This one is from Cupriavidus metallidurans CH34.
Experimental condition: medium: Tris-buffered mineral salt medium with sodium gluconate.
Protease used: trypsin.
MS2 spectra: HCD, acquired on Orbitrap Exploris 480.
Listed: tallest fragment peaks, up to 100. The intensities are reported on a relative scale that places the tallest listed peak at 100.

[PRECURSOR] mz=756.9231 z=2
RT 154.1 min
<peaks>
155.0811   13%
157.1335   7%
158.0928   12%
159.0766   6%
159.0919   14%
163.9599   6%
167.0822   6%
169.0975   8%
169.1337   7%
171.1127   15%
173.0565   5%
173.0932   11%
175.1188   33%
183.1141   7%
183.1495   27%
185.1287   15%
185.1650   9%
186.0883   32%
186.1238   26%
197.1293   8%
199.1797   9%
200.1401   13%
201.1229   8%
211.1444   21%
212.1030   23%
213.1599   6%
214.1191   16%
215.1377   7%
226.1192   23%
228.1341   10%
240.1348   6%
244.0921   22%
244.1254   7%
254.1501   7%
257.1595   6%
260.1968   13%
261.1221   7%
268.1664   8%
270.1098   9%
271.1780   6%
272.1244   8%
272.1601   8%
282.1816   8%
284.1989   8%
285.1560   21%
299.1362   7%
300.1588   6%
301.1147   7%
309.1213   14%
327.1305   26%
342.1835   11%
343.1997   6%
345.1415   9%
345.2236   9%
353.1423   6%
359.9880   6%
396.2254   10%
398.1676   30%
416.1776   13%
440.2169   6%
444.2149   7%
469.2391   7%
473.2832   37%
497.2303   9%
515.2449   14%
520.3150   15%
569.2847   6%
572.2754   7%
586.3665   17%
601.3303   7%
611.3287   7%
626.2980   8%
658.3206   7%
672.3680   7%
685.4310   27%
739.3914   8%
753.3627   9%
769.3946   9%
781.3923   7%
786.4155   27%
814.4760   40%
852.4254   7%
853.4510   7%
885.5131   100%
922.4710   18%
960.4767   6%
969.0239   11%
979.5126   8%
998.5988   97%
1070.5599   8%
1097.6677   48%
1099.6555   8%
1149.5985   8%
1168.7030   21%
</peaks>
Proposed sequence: GDATAVLAEVLGAAVR - 99%
Formula: C65H113N19O22
Monoisotopic mass: 1511.8308 Da
Precursor error: +0.6 ppm
Matched intensity: 51%
Backbone bonds with an ion: 12 of 15
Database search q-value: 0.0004
Protein: Response regulaotr, CheY family belongs to the phcBSRQ operon that regulates phcA (phcQ, Q1LJ54)
Residues: 235-250
Observed mass: 1511.832 Da
Cleavage: one end was not made by the enzyme
Order taken from the database: G1-D2, G12-A13, A14-V15
Assignments: 175.1188 = y1 +R | 345.2236 = y3 +AV | 473.2832 = y5 +GA | 586.3665 = y6 +L | 685.4310 = y7 +V | 814.4760 = y8 +E | 885.5131 = y9 +A | 998.5988 = y10 +L | 1097.6677 = y11 +V | 1168.7030 = y12 +A | 173.0565 = b2 +GD | 244.0921 = b3 +A | 345.1415 = b4 +T | 416.1776 = b5 +A | 515.2449 = b6 +V | 158.0928 = y1-NH3 | 257.1595 = y2-NH3 | 327.1305 = b4-H2O | 398.1676 = b5-H2O | 497.2303 = b6-H2O | 155.0811 = int. AT-H2O | 157.1335 = int. LA-CO | 171.1127 = int. AV | 173.0932 = int. AT | 185.1287 = int. LA | 185.1650 = int. VL-CO | 213.1599 = int. VL | 254.1501 = int. TAV-H2O | 272.1601 = int. TAV | 284.1989 = int. AVL | 343.1997 = int. ATAV